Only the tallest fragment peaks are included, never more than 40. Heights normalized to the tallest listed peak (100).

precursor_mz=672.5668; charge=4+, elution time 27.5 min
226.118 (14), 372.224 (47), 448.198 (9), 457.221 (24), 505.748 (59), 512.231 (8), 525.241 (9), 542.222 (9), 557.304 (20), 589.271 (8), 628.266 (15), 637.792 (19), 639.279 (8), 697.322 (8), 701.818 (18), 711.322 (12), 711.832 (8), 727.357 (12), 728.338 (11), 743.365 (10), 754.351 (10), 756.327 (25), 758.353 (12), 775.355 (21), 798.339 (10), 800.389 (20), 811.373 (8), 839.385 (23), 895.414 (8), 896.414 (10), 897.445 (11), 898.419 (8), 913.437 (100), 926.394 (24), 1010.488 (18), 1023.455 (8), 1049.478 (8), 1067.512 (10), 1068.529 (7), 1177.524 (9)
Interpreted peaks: y4+ (372.224); y6+ +GQ (557.304); y8+ +AD (743.365); y9+ +G (800.389); y10+ +P[+15.9949] (913.437); y10++ (457.221); y11+ +P (1010.488); y11++ (505.748); y12+ +G (1067.512); b8+ (756.327); b10+ +P[+15.9949]G (926.394); b11+ +P (1023.455); b11++ (512.231); b13+ +PG (1177.524); b13++ (589.271); b14++ +P (637.792); b16++ +AG (701.818); b17++ +F (775.355); b19++ +AG (839.385); y10-NH3+ (896.414); int. QP (226.118); int. P[+15.9949]GADGQ (542.222); int. P[+15.9949]GDRGE (628.266)
Peptide call: GAP[+15.9949]GDRGEP[+15.9949]GPPGPAGFAGPP[+15.9949]GADGQPGAK
Reliability: 0.30
Neutral mass: 2686.238 Da

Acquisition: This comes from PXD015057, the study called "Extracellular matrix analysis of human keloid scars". The biological source of the sample is Homo sapiens. Conditions of this sample: material: dermis (de-epithelialized skin); extract: 4 M guanidine hydrochloride (integral ECM fraction). Enzyme: trypsin. Measurements were performed with Q Exactive as the instrument.